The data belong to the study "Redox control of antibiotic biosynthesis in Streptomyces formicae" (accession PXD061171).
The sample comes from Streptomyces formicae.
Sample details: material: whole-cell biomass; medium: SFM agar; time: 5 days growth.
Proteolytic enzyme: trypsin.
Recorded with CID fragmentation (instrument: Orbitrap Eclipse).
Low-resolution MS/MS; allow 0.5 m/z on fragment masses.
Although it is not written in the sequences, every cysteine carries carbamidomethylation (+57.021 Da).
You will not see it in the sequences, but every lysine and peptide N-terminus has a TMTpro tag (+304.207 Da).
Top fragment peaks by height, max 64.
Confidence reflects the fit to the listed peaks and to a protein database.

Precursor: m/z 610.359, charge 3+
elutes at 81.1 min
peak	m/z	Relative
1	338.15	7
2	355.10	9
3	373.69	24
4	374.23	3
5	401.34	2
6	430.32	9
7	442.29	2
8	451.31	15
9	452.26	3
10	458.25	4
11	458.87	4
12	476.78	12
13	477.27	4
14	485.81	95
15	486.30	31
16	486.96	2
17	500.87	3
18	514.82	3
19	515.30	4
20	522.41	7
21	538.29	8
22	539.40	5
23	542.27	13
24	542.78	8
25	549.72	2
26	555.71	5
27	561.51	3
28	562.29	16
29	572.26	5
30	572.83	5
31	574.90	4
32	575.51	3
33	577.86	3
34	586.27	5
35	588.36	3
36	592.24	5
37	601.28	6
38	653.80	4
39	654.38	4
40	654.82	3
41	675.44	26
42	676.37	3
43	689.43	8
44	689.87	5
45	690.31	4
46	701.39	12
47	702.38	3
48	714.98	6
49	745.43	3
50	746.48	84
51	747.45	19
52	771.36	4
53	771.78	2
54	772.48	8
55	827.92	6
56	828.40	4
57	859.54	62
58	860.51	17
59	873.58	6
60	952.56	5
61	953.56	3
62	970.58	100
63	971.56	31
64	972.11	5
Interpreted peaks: [(401.34, "y3 +LLR"), (538.29, "y4 +H"), (701.39, "y5 +Y"), (772.48, "y6 +A"), (873.58, "y7 +T"), (970.58, "y8 +P"), (485.81, "y8++"), (542.27, "y9++ +L"), (577.86, "y10++ +A"), (562.29, "b3 +EAG"), (675.44, "b4 +L"), (746.48, "b5 +A"), (859.54, "b6 +L"), (430.32, "b6++"), (714.98, "b11++"), (476.78, "y8-H2O++"), (676.37, "b4 iso1"), (702.38, "y5 iso1"), (747.45, "b5 iso1"), (860.51, "b6 iso1"), (971.56, "y8 iso1")]
Best candidate: EAGLALPTAYHLLR (99%)
PTMs: only the fixed ones
Intensity explained: 68%
Bond coverage: 9 of 13
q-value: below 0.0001
From protein: Glycerol operon regulatory protein (KY5_4014c, A0A291QBM9)
Organism: Streptomyces formicae
Measured neutral mass: 1828.055 Da
Order not shown by the fragments: E1-G3, L12-R14